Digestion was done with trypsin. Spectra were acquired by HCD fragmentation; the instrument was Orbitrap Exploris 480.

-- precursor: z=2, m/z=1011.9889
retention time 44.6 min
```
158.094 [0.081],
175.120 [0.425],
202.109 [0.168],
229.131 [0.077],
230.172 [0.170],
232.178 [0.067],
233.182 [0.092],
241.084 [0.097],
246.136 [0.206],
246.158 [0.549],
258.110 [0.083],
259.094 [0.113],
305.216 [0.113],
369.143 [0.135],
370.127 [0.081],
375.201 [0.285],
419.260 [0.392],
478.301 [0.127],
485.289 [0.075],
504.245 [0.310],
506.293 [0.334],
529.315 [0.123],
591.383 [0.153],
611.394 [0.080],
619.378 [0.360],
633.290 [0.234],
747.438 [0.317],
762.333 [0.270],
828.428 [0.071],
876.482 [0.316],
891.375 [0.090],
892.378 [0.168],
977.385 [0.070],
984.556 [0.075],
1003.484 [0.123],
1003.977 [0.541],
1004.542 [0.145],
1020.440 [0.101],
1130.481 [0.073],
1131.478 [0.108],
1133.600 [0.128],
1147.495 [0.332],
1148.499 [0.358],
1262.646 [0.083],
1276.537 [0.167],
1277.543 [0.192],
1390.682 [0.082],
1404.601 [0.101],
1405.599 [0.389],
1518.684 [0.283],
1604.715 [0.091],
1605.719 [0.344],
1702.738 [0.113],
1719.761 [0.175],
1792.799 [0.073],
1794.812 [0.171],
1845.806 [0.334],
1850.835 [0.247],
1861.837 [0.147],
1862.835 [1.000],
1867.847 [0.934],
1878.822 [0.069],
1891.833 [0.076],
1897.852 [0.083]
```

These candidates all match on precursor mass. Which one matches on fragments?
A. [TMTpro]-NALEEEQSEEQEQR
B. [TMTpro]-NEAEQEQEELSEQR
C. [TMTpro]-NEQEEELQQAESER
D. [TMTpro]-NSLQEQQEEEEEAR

Candidate D. A count of matched b and y ions gives 3 for A, 4 for B, 3 for C and 18 for D.

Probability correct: 99%
Fragment assignments:
158.09 y1-NH3
175.12 y1
229.13 y2-NH3
241.08 int(EE-H2O)
246.16 y2
258.11 int(QE)
259.09 int(EE)
305.22 tag ion
375.20 y3
419.26 b1
478.30 a2
504.25 y4
506.29 b2
591.38 a3
619.38 b3
633.29 y5
747.44 b4
762.33 y6
876.48 b5
891.38 y7
1003.48 precursor-NH3^2+
1004.54 b6
1147.50 y9
1148.50 y9 isotope
1276.54 y10
1277.54 y10 isotope
1390.68 b9
1404.60 y11
1604.72 y13